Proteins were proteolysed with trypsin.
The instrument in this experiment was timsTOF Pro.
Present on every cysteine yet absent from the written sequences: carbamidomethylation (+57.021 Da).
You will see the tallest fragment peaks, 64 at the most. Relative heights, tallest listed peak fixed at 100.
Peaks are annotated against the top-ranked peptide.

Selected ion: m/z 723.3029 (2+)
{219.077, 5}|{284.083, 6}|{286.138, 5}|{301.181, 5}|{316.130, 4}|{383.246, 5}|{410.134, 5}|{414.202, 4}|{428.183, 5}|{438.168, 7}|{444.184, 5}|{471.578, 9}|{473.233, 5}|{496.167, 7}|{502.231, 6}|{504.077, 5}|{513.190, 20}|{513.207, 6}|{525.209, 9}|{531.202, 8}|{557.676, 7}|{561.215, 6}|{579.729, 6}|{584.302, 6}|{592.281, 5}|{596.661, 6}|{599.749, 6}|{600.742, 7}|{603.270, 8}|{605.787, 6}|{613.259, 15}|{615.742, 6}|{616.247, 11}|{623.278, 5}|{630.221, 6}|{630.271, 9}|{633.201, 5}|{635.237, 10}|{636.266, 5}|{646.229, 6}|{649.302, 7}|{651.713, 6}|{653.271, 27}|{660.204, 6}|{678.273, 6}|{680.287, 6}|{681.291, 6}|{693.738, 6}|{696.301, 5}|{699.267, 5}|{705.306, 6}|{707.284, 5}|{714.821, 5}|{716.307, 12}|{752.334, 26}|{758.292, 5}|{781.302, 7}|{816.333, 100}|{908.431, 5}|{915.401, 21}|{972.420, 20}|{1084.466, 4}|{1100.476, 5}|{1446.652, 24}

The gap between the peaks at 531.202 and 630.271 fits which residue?
Measured gap 99.069 versus residue mass 99.068: a match to valine (V).

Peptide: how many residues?
Number of residues: 12.

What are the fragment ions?
- b5-H2O, 513.19
- y4, 525.21
- b5, 531.20
- y10-NH3^2, 599.75
- b6, 630.27
- y5, 653.27
- y6-CH4SO, 752.33
- y6, 816.33
- y7, 915.40
- y8, 972.42
- y9, 1100.48

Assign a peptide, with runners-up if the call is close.
ETDQGVYQCM[Oxidation]AK
How sure: confident, 99%

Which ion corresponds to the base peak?
Identity of m/z 816.333: y6 - the last 6 residues (YQCMAK), charge 1+.

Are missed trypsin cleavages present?
Zero missed sites.